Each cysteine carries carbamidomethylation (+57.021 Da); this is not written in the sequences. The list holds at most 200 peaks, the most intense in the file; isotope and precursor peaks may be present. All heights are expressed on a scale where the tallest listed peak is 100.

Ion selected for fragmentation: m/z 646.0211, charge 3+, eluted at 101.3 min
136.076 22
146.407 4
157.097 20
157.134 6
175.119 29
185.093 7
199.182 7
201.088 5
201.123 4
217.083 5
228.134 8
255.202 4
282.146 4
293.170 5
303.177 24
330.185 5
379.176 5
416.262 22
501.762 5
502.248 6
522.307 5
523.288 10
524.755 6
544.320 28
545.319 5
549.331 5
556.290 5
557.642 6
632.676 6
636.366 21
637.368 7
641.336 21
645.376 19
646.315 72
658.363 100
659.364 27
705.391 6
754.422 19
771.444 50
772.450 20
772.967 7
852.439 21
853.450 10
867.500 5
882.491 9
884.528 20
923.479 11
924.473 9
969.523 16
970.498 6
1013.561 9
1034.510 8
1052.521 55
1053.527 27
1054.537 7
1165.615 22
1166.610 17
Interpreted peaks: y1 +R (175.119), y2 +Q (303.177), y3 +L (416.262), y4 +Q (544.320), y5 +N (658.363), y6 +L (771.444), y7 +L (884.528), y8 +E (1013.561), b2 +SP (185.093), b3 +P (282.146), b5 +LQ (523.288), b6 +L (636.366), b8 +SE (852.439), b9 +A (923.479), b10 +E (1052.521), b11 +L (1165.615), y5-NH3 (641.336), y6-NH3 (754.422), y7-NH3 (867.500), b7-H2O (705.391), b10-H2O (1034.510), a2 (157.097), int EA (201.088), int LS (201.123), int SE (217.083), int LN (228.134), y4 isotope (545.319), b6 isotope (637.368), y5 isotope (659.364), y6 isotope (772.450), b8 isotope (853.450), b10 isotope (1053.527), b10 2nd isotope (1054.537), b11 isotope (1166.610)
Best hit: SPPLQLSEAELLNQLQR - high
Modified residues: none
Molecular formula: C84H142N24O28
Calculated monoisotopic mass: 1935.0425 Da
Precursor mass error: -0.6 ppm
Taxon: Homo sapiens

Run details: Origin (species): Homo sapiens. The sample: strain: U2OS; treatment: hydroxyurea; time: 24 h; extract: His10-SUMO-2 conjugate purification (denaturing). The digestion used trypsin. Spectra were acquired by HCD fragmentation.